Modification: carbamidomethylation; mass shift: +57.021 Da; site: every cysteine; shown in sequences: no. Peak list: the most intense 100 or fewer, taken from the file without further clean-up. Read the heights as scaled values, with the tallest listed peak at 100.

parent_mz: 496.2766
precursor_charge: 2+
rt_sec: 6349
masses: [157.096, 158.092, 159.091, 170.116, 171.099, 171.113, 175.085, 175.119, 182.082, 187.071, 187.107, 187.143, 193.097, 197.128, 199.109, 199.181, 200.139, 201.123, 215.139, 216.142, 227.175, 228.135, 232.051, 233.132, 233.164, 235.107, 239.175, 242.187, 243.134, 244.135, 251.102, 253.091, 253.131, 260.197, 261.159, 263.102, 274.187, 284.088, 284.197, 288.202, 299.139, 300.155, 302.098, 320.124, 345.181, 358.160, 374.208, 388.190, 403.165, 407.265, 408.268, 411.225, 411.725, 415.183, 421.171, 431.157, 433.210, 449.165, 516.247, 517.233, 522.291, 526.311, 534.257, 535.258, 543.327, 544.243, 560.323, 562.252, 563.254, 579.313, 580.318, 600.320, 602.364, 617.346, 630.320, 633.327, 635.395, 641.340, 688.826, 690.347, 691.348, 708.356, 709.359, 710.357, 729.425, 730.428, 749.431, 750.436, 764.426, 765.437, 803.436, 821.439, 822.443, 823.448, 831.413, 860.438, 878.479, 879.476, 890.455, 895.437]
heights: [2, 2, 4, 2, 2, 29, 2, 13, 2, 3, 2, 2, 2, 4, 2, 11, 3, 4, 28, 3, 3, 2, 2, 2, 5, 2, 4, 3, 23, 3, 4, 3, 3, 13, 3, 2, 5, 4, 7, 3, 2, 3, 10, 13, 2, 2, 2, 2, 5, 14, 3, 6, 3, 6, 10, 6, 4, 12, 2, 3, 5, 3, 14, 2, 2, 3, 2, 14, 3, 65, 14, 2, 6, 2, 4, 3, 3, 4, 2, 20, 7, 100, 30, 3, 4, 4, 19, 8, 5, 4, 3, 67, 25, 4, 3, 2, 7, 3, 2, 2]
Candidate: GLIEGDFIK
Reliability: high
PTMs: none
Molecular formula: C46H74N10O14
Precursor error: +0.1 ppm
Cleavages seen: 6 of 8
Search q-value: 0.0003
Organism: Aquifex aeolicus
Order not shown by the fragments: G1-L2, I8-K9
Fragment annotation: y2 +IK 260.197; y3 +F 407.265; y4 +D 522.291; y5 +G 579.313; y6 +E 708.356; y7 +I 821.439; y7++ 411.225; b2 +GL 171.113; b3 +I 284.197; y2-H2O 242.187; y6-H2O 690.347; y7-H2O 803.436; internal-EG 187.071; internal-LI-CO 199.181; internal-IE-CO 215.139; internal-LI 227.175; internal-FI-CO 233.164; internal-DF-CO 235.107; internal-IE 243.134; internal-FI 261.159; internal-DF 263.102; internal-EGD-H2O 284.088; internal-IEG 300.155; internal-EGD 302.098; internal-GDF 320.124; internal-IEGD 415.183; internal-GDFI 433.210; internal-EGDF 449.165; internal-IE-CO isotope 216.142; internal-IE isotope 244.135; y3 isotope 408.268; y7++ isotope 411.725; y5 isotope 580.318; y6-H2O isotope 691.348; y6 isotope 709.359; y6 2nd isotope 710.357; y7 isotope 822.443; y7 2nd isotope 823.448

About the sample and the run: The sample originates from Aquifex aeolicus. enzyme=trypsin. The measurements used Q Exactive as the mass spectrometer and HCD for fragmentation.